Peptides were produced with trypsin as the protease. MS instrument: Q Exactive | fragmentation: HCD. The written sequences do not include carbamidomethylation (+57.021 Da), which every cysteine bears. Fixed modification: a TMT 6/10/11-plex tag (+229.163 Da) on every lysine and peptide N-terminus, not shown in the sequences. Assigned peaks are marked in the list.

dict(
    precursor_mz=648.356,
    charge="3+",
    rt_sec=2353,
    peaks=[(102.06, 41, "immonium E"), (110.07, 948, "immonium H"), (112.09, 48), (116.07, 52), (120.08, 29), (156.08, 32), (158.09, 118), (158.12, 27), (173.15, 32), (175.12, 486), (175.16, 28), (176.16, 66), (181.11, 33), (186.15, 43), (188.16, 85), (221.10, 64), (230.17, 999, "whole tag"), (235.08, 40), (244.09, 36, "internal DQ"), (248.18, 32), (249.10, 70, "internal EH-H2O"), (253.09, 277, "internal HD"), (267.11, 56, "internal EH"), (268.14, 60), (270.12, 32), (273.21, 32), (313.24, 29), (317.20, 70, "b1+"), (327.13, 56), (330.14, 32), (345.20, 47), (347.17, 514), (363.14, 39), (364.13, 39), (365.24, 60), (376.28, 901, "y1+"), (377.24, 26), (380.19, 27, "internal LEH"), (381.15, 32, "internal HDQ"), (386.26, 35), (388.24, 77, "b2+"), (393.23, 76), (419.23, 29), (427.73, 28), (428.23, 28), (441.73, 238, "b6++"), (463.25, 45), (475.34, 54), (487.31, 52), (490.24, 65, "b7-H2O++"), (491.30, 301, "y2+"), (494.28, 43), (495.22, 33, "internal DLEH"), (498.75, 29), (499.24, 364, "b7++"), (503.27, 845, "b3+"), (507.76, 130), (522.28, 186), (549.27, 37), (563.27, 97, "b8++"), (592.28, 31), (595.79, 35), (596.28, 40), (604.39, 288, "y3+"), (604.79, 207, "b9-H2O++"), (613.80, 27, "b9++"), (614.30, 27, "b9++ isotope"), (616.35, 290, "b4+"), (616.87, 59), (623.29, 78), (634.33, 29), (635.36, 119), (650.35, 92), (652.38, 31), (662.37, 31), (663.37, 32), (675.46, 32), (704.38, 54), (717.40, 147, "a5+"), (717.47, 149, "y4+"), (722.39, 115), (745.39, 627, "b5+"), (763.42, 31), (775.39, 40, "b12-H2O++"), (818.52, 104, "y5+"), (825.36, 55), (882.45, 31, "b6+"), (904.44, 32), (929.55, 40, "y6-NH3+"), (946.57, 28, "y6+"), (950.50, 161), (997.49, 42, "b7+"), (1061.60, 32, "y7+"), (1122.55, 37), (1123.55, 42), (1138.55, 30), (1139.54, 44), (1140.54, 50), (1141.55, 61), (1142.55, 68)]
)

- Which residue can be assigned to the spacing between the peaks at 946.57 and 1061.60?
  The spacing comes out at 115.03. That corresponds to aspartate (D), residue mass 115.03.

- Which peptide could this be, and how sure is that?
  SADLEHDQTLLDK 99%